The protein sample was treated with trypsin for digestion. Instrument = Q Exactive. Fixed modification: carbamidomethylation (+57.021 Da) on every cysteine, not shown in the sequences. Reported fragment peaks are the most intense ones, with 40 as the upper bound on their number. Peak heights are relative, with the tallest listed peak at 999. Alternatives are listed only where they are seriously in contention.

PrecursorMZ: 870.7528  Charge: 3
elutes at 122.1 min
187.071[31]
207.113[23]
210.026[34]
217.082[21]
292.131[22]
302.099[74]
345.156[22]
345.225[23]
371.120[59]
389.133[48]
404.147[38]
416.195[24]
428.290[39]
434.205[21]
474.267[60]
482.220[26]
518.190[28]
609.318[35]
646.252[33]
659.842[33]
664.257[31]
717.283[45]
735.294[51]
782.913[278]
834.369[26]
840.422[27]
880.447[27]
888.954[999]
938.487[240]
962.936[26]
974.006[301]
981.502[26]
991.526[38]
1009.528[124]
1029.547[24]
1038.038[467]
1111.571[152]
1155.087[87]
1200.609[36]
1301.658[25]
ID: DGESFGAAVPDFVTPEFVRDEVAR [high]
Modified residues: none | Elemental formula: C116H172N30O39 | Mass error: -1.2 ppm | Intensity explained: 92% | Bonds covered: 14 of 23 | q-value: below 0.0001 | Measured neutral mass: 2609.237 Da
Interpreted peaks:
187.071,int GE
217.082,int ES
292.131,int SFG
302.099,b3
345.225,y3
371.120,b4-H2O
389.133,b4
474.267,y4
518.190,b5-H2O
609.318,y10^2
646.252,b7-H2O
659.842,y11^2
664.257,b7
717.283,b8-H2O
735.294,b8
782.913,y13^2
834.369,b9
840.422,y14^2
880.447,y15-NH3^2
888.954,y15^2
938.487,y16^2
974.006,y17^2
991.526,y8
1009.528,y18^2
1038.038,y19^2
1111.571,y20^2
1155.087,y21^2
1200.609,y10-NH3
1301.658,y11-NH3